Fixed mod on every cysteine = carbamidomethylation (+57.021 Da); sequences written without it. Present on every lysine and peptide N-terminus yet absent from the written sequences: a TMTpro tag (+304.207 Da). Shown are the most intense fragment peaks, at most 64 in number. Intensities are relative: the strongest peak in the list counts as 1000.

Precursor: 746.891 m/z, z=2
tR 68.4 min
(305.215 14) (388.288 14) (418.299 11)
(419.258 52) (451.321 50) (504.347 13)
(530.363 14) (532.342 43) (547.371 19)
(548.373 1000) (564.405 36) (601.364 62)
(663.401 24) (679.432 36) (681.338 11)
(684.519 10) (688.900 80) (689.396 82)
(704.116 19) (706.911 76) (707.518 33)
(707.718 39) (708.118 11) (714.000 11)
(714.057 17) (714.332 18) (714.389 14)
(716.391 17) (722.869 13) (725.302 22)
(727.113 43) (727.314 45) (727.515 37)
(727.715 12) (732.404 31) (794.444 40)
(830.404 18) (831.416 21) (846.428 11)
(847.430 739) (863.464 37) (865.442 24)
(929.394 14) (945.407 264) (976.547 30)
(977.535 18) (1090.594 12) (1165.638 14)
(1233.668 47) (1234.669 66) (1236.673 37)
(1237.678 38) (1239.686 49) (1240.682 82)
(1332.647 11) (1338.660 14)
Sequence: NIS(ph)MDPK, probability 0.99
Intensity explained: 67%
Measured neutral mass: 1491.767 Da
Order not shown by the fragments: none
What each peak is:
- y2, 548.373
- b5-H3PO4, 847.430
- b5, 945.407
- b3-H3PO4, 601.364
- b1, 419.258
- y1, 451.321
- b2, 532.342
- y4, 794.444
- y5-H3PO4, 863.464
- b4-H3PO4, 732.404
- y6-H3PO4, 976.547
- y3, 663.401
- y2-H2O, 530.363
- whole tag, 305.215
- a2, 504.347

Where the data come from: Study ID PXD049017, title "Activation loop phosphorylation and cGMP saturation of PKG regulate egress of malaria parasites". The sample was prepared from Plasmodium falciparum 3D7. The sample: strain: 3D7; material: schizonts; treatment: compound 2 for 2 h then washout for 15 min; extract: phosphopeptides (SMOAC TiO2 and Fe-NTA), high pH reversed-phase fraction; tmt mix: PKG-GFP control, pkg T695A and pkg T695E lines (rapamycin treated), 3 biological x 2 technical replicates; fraction: 4. Peptides were generated by digestion with trypsin. Peptides were fragmented with CID and the spectra were recorded on Orbitrap Eclipse.